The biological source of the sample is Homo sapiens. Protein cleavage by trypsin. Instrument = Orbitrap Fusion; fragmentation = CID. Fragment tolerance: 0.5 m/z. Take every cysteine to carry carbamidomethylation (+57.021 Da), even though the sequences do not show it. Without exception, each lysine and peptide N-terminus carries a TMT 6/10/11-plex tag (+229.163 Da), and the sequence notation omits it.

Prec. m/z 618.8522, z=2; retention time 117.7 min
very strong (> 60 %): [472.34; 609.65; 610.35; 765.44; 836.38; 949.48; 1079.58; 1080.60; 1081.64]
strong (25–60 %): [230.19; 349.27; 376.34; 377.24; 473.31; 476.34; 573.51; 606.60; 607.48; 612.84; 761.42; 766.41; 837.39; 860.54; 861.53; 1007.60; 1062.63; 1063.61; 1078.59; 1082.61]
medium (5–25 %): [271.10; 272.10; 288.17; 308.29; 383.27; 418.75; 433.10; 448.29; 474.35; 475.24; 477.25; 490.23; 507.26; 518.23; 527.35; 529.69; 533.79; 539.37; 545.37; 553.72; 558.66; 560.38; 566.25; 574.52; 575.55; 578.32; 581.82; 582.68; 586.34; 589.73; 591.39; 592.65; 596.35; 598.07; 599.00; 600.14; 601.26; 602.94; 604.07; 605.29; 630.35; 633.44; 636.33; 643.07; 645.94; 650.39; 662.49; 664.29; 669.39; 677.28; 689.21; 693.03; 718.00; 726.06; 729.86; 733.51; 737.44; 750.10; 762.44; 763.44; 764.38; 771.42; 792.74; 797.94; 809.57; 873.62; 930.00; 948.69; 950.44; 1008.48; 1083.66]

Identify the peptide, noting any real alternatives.
FVCEAILR [99%]

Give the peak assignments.
y2 = 288.17 | a1 = 349.27 | b1 = 377.24 | y3-H2O = 383.27 | a2 = 448.29 | y4 = 472.34 | y4+i = 473.31 | b2 = 476.34 | b2+i = 477.25 | y5 = 601.26 | prec-H2O^2 = 609.65 | b3 = 636.33 | y6 = 761.42 | y6+i = 762.44 | b4 = 765.44 | b4+i = 766.41 | b5 = 836.38 | b5+i = 837.39 | y7 = 860.54 | b6 = 949.48 | b6+i = 950.44 | b7 = 1062.63 | b7+i = 1063.61

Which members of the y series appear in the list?
y2, y4, y5, y6 and y7.

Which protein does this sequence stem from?
Tyrosine-protein phosphatase non-receptor type 3 (PTPN3, P26045), residues 893 to 900.